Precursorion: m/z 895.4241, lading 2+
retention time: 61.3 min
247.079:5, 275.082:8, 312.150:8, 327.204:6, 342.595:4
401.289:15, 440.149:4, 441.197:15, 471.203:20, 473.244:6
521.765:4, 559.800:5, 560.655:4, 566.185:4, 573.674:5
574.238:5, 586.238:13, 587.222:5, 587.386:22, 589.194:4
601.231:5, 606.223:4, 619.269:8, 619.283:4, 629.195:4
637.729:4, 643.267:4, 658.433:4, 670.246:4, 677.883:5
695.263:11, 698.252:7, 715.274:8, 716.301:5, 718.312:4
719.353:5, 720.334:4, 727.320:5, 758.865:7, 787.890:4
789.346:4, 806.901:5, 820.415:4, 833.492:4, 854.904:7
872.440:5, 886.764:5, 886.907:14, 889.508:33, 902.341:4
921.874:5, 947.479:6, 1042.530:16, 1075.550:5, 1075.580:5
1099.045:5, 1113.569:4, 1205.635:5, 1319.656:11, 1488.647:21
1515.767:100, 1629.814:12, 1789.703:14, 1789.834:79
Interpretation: C[+57.0215]NPVDEGEGSSASVLIR (confident, 99%)
Modifications: carbamidomethylation on C1
Chemical formula: C72H120N22O29S
Calculated monoisotopic mass: 1788.8312 Da
Precursor mass error: +1.4 ppm
Bonds covered: 9 of 16
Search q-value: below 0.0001
Taxon: Schizosaccharomyces pombe
Neutral mass: 1788.834 Da
Peak assignments:
1515.77,y15
1789.83,p
889.51,y9
587.39,y5
471.20,b4
401.29,y3
441.20,PVDE internal
886.91,p-NH3²⁺
586.24,b5
1629.81,y16
1319.66,y13
275.08,b2
715.27,b6
698.25,b6-NH3
1075.58,y11
806.90,y16-NH3²⁺
658.43,y6

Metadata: Material from Schizosaccharomyces pombe 927 was analysed. Cleavage enzyme: trypsin. Acquisition instrument: timsTOF Pro.